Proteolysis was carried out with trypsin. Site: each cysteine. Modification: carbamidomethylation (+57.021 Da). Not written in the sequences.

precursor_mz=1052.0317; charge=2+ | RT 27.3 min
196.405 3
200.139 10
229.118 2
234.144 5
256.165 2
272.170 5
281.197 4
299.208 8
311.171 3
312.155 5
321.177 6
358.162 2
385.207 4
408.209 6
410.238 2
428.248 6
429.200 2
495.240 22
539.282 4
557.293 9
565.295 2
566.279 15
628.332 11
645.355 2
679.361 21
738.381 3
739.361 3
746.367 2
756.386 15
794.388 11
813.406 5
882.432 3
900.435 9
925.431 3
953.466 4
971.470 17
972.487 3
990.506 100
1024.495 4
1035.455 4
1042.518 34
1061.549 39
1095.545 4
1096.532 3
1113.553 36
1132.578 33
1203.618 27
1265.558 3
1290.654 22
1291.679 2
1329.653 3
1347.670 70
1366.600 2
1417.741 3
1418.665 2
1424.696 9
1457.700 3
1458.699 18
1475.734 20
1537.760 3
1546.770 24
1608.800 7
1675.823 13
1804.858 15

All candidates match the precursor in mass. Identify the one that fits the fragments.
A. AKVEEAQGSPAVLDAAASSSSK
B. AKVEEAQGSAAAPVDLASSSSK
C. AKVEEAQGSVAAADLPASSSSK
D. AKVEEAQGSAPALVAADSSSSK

Candidate B.

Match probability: 99%
Annotated peaks: y2 +SK = 234.144 | y3 +S = 321.177 | y4 +S = 408.209 | y5 +S = 495.240 | y6 +A = 566.279 | y7 +L = 679.361 | y8 +D = 794.388 | y10 +PV = 990.506 | y11 +A = 1061.549 | y12 +A = 1132.578 | y13 +A = 1203.618 | y14 +S = 1290.654 | y15 +G = 1347.670 | y16 +Q = 1475.734 | y16²⁺ = 738.381 | y17 +A = 1546.770 | y18 +E = 1675.823 | y19 +E = 1804.858 | b2 +AK = 200.139 | b3 +V = 299.208 | b4 +E = 428.248 | b5 +E = 557.293 | b6 +A = 628.332 | b7 +Q = 756.386 | b8 +G = 813.406 | b9 +S = 900.435 | b10 +A = 971.470 | b11 +A = 1042.518 | b12 +A = 1113.553 | b15 +PVD = 1424.696 | b16 +L = 1537.760 | b17 +A = 1608.800 | y10-H2O = 972.487 | y15-H2O = 1329.653 | y16-H2O = 1457.700 | y16-NH3 = 1458.699 | b3-H2O = 281.197 | b4-H2O = 410.238 | b5-H2O = 539.282 | b7-NH3 = 739.361 | b9-H2O = 882.432 | b10-H2O = 953.466 | b11-H2O = 1024.495 | b12-H2O = 1095.545 | b12-NH3 = 1096.532 | b14-H2O = 1291.679 | int VE = 229.118 | int AAAP = 311.171 | int PVD = 312.155 | int VEE = 358.162 | int VEEA = 429.200